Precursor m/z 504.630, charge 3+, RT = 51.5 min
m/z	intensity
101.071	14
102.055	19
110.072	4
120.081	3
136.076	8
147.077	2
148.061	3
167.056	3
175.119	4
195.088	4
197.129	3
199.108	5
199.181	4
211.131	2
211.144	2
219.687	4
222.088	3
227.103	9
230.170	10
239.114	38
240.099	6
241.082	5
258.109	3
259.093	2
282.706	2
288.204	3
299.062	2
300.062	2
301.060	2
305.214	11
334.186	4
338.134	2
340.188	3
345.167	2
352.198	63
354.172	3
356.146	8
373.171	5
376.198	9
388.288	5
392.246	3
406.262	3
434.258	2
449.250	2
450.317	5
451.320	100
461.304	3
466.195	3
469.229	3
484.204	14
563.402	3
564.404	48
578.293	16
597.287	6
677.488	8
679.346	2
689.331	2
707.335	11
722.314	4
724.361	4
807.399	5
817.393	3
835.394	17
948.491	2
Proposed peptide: THLPEEQLLK(tmtpro) (99%)
Modified residues: a TMTpro tag on K10; Calculated mass: 1510.8680 Da; Share of listed intensity explained: 80%; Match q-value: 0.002; Observed mass: 1510.868 Da
Labelled peaks:
- 101.071: Q immonium
- 102.055: E immonium
- 110.072: H immonium
- 199.108: int PE-CO
- 211.144: int LP
- 227.103: int PE
- 239.114: b2
- 240.099: int EQ-H2O
- 241.082: int EE-H2O
- 258.109: int EQ
- 259.093: int EE
- 282.706: y2++
- 305.214: whole tag
- 334.186: b3-H2O
- 338.134: int PEE-H2O
- 340.188: int LPE
- 345.167: b6-H2O++
- 352.198: b3
- 354.172: b6++
- 356.146: int PEE
- 449.250: b4
- 451.320: y1
- 469.229: int LPEE
- 484.204: int PEEQ
- 564.404: y2
- 578.293: b5
- 597.287: int PEEQL
- 677.488: y3
- 679.346: a6
- 689.331: b6-H2O
- 707.335: b6
- 807.399: a7
- 835.394: b7

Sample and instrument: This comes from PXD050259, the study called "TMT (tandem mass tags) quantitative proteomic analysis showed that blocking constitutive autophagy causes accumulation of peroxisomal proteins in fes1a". The sample was sourced from Arabidopsis thaliana. Conditions of this sample: material: seedlings; medium: MS solid medium. The protease here was trypsin. Note that the data were acquired on Q Exactive HF with HCD fragmentation.